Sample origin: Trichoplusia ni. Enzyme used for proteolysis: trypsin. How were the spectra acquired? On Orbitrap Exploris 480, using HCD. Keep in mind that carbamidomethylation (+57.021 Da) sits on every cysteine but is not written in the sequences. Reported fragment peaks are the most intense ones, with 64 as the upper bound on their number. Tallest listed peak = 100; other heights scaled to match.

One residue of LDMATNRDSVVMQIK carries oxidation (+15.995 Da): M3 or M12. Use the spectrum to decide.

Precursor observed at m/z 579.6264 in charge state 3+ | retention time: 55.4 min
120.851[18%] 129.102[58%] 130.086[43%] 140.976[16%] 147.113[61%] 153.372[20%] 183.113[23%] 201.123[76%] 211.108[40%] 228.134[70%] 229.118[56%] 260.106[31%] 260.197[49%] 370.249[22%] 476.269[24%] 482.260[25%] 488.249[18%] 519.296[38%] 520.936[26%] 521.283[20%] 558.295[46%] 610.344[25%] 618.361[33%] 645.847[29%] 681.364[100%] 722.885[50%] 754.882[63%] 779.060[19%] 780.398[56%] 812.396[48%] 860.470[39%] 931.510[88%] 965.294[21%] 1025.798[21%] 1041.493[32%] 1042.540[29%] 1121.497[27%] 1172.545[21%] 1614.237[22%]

With the modification at M3, the peptide reads LDM(ox)ATNRDSVVMQIK. Placement on M3 fits y4 at 519.296, y5 at 618.361 and y12^2+ at 681.364; placement on M12 does not.

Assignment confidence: almost certain
What each peak is:
mz,ion
129.102,y1-H2O
130.086,y1-NH3
147.113,y1
201.123,a2
211.108,b2-H2O
229.118,b2
260.106,int(MQ)
260.197,y2
519.296,y4
558.295,prec-CH4SO^3+
618.361,y5
645.847,y11^2+
681.364,y12^2+
722.885,y13-CH4SO^2+
754.882,y13^2+
780.398,y14-CH4SO^2+
812.396,y14^2+